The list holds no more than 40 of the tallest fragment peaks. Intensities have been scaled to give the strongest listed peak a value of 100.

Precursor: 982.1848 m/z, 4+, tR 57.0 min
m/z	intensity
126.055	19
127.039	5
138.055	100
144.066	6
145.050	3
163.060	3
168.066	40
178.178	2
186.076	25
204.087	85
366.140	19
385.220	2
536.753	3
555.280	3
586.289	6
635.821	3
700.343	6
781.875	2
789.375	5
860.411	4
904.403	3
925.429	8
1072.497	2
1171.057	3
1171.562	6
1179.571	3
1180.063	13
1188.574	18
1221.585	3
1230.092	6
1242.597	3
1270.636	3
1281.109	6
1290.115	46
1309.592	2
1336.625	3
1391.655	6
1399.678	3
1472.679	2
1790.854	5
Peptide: HNFRPGTDFVVEYIDSNHTK with an N-glycan of about 1550 Da, composition not settled (very likely)
Fragment ions: 138.055 (HexNAc fragment oxonium), 144.066 (HexNAc fragment oxonium), 168.066 (HexNAc-2H2O oxonium), 186.076 (HexNAc-H2O oxonium), 204.087 (HexNAc oxonium), 366.140 (HexHexNAc oxonium), 385.220 (y3), 536.753 (b9²⁺), 555.280 (b4), 635.821 (b11²⁺), 700.343 (b12²⁺), 781.875 (b13²⁺), 860.411 (Y1³⁺), 925.429 (b8), 1072.497 (b9), 1171.562 (b10), 1270.636 (b11), 1290.115 (Y1²⁺), 1391.655 (Y2²⁺), 1399.678 (b12), 1472.679 (Y3²⁺), 1790.854 (b15)

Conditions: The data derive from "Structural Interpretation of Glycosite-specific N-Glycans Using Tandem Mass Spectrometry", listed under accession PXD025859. Sample details: organism: Mus musculus; material: brain; treatment: hexosaminidase. Digestion enzyme: trypsin. Measured on Orbitrap Fusion Lumos (HCD).